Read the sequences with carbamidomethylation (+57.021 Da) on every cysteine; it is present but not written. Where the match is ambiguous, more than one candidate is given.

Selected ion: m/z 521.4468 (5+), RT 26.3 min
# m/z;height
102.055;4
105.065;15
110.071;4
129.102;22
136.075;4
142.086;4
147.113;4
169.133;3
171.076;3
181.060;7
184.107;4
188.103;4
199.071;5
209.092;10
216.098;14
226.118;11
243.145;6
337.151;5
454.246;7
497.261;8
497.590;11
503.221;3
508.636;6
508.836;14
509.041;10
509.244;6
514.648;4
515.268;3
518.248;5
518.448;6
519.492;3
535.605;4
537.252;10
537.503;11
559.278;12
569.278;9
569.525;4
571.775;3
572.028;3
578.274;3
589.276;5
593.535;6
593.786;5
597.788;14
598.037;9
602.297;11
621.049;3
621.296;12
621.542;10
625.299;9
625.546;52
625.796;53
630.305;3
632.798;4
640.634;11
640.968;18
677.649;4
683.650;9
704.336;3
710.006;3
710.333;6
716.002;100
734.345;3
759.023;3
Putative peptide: SQNKPEDEADEWARRSSNLQSR (probable)
Elemental formula: C105H167N37O41
Monoisotopic mass: 2602.2120 Da
Bonds covered: 9 of 21
Species: Homo sapiens
Neutral mass: 2602.198 Da
Stretches of unproven order: S1-Q2, N3-K4, W12-R22
Explained peaks: Imm-E at 102.055 | a2 at 188.103 | b2-NH3 at 199.071 | b2 at 216.098 | y4-H2O++ at 243.145 | y11+++ at 454.246 | y12+++ at 497.261 | y13+++ at 535.605 | y14+++ at 559.278 | y15+++ at 602.297 | y16+++ at 640.634 | y16+++ 13C at 640.968 | y17+++ at 683.650 | y18+++ at 716.002

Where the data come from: The material is from Homo sapiens. Protease: trypsin. Dissociation method: HCD.